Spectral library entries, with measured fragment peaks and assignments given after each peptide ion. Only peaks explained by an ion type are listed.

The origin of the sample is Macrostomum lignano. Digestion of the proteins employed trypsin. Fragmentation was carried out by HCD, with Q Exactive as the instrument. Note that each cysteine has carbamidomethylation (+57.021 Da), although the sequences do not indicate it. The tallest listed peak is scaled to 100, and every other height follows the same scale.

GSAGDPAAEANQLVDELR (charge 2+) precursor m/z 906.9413
101.071 22 Imm-Q
129.066 24 int(AG)
141.103 81 int(PA-CO)
145.061 25 b2
169.097 100 int(PA)
175.119 85 y1
198.088 66 b3-H2O
201.087 17 int(AE)
213.087 15 int(DP)
216.098 25 b3
240.134 82 int(PAA)
244.093 93 int(AGD)
273.119 14 b4
284.123 21 int(DPA)
288.203 88 y2
341.144 13 int(AGDP)
341.217 21 int(QLV)
344.144 24 int(VDE)
355.160 16 int(DPAA)
369.177 61 int(PAAE)
370.136 43 b5-H2O
388.146 45 b5
417.246 95 y3
440.213 20 int(PAAEA)
532.273 76 y4
538.224 18 b7-H2O
556.237 33 b7
627.272 22 b8
631.341 52 y5
713.369 65 y13^2
744.424 57 y6
756.314 17 b9
872.487 34 y7
986.528 51 y8
1057.566 97 y9
1186.606 78 y10
1257.645 74 y11
1328.672 23 y12
1425.734 70 y13
Confidence: 99%

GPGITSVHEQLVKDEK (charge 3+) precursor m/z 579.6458
110.072 27 Imm-H
127.087 100 a2
129.102 36 y1-H2O
130.086 9 y1-NH3
143.118 18 int(GI-CO)
147.113 16 y1
155.082 62 b2
171.077 4 int(TS-H2O)
171.113 6 int(GI)
189.087 4 int(TS)
212.103 55 b3
237.134 4 int(VH)
258.145 36 y2-H2O
267.109 6 int(HE)
268.165 4 int(PGI)
272.159 4 int(GIT)
276.156 42 y2
297.192 53 a4
325.187 8 b4
373.171 5 y3-H2O
391.182 23 y3
425.214 7 int(TSVH)
501.267 4 y4-H2O
519.278 18 y4
560.637 10 y15^3
563.299 26 y9^2
612.833 7 y10^2
618.346 9 y5
656.350 12 y11^2
697.868 9 y12-H2O^2
706.873 45 y12^2
763.417 8 y13^2
782.919 7 y14-H2O^2
791.926 38 y14^2
842.467 4 y7-NH3
859.491 6 y7
988.531 14 y8
1125.591 15 y9
Confidence: 99%

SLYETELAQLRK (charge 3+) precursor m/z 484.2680
102.055 5 Imm-E
129.102 3 y1-H2O
136.076 67 Imm-Y
173.129 100 a2
200.103 3 int(AQ)
201.124 6 b2
203.103 7 int(ET-CO)
213.087 5 int(ET-H2O)
231.098 9 int(ET)
265.119 20 int(YE-CO)
293.114 12 int(YE)
303.214 2 y2
313.189 2 int(LAQ)
344.179 2 int(TEL)
394.162 4 int(YET)
416.296 3 y3
420.261 2 y7-H2O^2
479.787 3 y8^2
544.356 3 y4
615.395 14 y5
728.476 9 y6
857.518 5 y7
958.567 5 y8
Confidence: 99%

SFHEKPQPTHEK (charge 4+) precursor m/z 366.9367
102.056 8 Imm-E
110.072 99 Imm-H
120.081 57 Imm-F
129.102 47 y1-H2O
130.086 17 y1-NH3
147.113 13 y1
198.124 5 int(PQ-CO)
207.113 100 y3^2
221.103 4 int(TH-H2O)
226.119 13 int(PQ)
235.108 4 b2
239.114 15 int(TH)
249.098 10 int(HE-H2O)
258.145 19 y2-H2O
267.109 37 int(HE)
276.156 7 y2
279.480 6 y7^3
285.135 13 int(FH)
306.161 10 y5^2
308.411 17 y10^4
308.662 12 y10^4 M+1
345.177 4 y11^4
354.156 6 b3-H2O
361.677 5 y6-NH3^2
372.167 6 b3
395.204 8 y3-H2O
410.879 16 y10^3
413.214 13 y3
414.177 4 int(FHE)
418.717 4 y7^2
465.210 6 int(PTHE)
514.262 7 y4
593.305 6 y5-H2O
611.315 24 y5
722.347 4 y6-NH3
818.415 4 y7-H2O
836.428 5 y7
Confidence: 99%